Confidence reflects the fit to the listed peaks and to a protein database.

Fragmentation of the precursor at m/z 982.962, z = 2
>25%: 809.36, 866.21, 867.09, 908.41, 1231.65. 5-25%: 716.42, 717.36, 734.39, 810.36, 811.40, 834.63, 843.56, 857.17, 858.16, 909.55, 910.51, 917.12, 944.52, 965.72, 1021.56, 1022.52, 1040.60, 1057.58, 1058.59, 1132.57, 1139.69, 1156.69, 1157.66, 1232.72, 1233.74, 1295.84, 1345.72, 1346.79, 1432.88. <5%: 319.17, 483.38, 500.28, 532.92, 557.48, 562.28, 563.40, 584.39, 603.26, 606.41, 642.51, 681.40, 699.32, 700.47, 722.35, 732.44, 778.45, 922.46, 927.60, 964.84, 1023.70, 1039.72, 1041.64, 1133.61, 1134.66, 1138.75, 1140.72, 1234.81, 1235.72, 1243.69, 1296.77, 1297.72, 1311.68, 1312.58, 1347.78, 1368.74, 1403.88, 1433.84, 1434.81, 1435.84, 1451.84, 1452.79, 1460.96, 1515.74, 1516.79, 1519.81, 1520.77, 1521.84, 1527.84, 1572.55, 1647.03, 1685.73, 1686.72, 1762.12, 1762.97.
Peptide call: FSPNSSNPIIVSC[Carbamidomethyl]GWD[Carbamidomethyl]K
Conf.: 65%
Also possible: FSPNSSNPIIVSC[Carbamidomethyl]GWDK[Carbamidomethyl] (confidence 10%); something else (confidence 25%)
These differ only in where the modification sits.
Peak labels, assuming the first:
m/z 319.17: y2
m/z 562.28: y4
m/z 563.40: y4 M+1
m/z 603.26: b6-NH3
m/z 716.42: b7-H2O
m/z 722.35: y5
m/z 734.39: b7
m/z 809.36: y6
m/z 810.36: y6 M+1
m/z 866.21: y15++
m/z 908.41: y7
m/z 909.55: y7 M+1
m/z 927.60: b9-NH3
m/z 944.52: b9
m/z 1021.56: y8
m/z 1022.52: y8 M+1
m/z 1039.72: b10-H2O
m/z 1040.60: b10-NH3
m/z 1041.64: b10-NH3 M+1
m/z 1057.58: b10
m/z 1058.59: b10 M+1
m/z 1134.66: y9
m/z 1138.75: b11-H2O
m/z 1139.69: b11-NH3
m/z 1140.72: b11-NH3 M+1
m/z 1156.69: b11
m/z 1157.66: b11 M+1
m/z 1231.65: y10
m/z 1232.72: y10 M+1
m/z 1243.69: b12
m/z 1345.72: y11
m/z 1346.79: y11 M+1
m/z 1519.81: y13
m/z 1520.77: y13 M+1

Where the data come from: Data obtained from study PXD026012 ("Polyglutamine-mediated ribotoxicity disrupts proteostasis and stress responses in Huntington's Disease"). Species in the dataset: Homo sapiens and Mus musculus. Recorded for this sample: method: CID, ion trap MS/MS peak list (MaxQuant). The digestion used trypsin. Low-resolution MS/MS; allow 0.5 m/z on fragment masses.